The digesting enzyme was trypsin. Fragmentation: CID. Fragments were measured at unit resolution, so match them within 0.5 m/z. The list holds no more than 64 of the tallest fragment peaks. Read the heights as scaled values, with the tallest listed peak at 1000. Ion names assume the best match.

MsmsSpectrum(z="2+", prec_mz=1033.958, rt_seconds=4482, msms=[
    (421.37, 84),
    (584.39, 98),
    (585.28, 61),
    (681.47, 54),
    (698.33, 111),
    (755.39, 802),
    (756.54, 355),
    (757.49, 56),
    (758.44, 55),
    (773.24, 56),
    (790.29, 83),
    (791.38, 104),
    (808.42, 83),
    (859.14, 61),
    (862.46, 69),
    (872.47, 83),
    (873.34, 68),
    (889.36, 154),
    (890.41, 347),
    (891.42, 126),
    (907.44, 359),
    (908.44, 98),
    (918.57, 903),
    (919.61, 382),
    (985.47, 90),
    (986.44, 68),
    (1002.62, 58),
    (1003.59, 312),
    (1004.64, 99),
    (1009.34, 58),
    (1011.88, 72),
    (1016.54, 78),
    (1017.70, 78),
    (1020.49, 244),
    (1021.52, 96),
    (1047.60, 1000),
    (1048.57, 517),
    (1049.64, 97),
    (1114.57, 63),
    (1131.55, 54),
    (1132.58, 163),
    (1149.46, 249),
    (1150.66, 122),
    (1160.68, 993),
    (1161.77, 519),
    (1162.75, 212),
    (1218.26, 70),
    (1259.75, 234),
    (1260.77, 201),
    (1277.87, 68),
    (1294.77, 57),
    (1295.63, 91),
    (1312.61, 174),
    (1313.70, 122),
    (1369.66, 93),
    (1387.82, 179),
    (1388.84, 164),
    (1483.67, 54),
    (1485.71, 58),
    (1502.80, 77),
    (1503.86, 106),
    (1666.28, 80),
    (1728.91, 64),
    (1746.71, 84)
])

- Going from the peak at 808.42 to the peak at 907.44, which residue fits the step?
  Spacing 99.02 -> valine (V), residue mass 99.07.

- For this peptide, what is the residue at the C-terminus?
  Arginine, written R.

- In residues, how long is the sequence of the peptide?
  It has 17 residues.

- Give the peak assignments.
  421.37 y3 +VFR, 584.39 y4 +Y, 698.33 y5 +N, 755.39 y6 +G, 918.57 y7 +Y, 1047.60 y8 +E, 1160.68 y9 +I, 1259.75 y10 +V, 1387.82 y11 +Q, 1502.80 y12 +D, 808.42 b7, 907.44 b8 +V, 1020.49 b9 +I, 1149.46 b10 +E, 1312.61 b11 +Y, 1369.66 b12 +G, 1483.67 b13 +N, 681.47 y5-NH3, 1485.71 y12-NH3, 790.29 b7-H2O, 791.38 b7-NH3, 889.36 b8-H2O, 890.41 b8-NH3, 1002.62 b9-H2O, 1131.55 b10-H2O, 1132.58 b10-NH3, 1295.63 b11-NH3, 1728.91 b15-NH3, 756.54 y6 isotope, 891.42 b8-NH3 isotope, 908.44 b8 isotope, 919.61 y7 isotope, 1021.52 b9 isotope, 1048.57 y8 isotope, 1150.66 b10 isotope, 1161.77 y9 isotope, 1260.77 y10 isotope, 1313.70 b11 isotope, 1388.84 y11 isotope

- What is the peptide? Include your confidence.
  NDGDYDQVIEYGNYVFR (prob. 0.99)